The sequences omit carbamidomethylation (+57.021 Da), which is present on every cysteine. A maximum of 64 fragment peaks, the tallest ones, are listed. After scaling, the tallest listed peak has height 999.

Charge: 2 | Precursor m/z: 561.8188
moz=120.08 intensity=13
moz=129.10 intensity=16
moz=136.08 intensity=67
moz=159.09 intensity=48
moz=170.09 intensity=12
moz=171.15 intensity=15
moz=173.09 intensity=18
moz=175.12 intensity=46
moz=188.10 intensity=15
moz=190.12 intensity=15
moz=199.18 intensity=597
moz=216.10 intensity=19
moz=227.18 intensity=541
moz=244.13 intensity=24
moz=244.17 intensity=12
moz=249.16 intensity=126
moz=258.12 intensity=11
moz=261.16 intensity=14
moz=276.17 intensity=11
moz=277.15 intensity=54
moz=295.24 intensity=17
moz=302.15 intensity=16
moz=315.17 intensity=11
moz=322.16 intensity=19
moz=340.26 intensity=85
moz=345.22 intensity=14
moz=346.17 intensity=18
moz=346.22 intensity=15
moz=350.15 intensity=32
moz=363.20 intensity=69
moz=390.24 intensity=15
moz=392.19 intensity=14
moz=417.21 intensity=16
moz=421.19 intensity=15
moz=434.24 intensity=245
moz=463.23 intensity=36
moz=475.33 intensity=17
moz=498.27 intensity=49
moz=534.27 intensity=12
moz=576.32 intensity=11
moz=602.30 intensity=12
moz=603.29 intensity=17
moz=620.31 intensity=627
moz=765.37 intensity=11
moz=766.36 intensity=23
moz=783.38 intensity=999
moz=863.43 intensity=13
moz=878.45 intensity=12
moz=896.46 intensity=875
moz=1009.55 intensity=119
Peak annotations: nothing assigned
Call: no confident match
Measured neutral mass: 1121.623 Da

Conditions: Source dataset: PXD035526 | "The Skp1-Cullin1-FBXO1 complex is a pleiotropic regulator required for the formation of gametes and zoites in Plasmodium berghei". The sample under study is from Plasmodium berghei anka. Sample conditions: strain: ANKA; extract: anti-HA co-immunoprecipitation.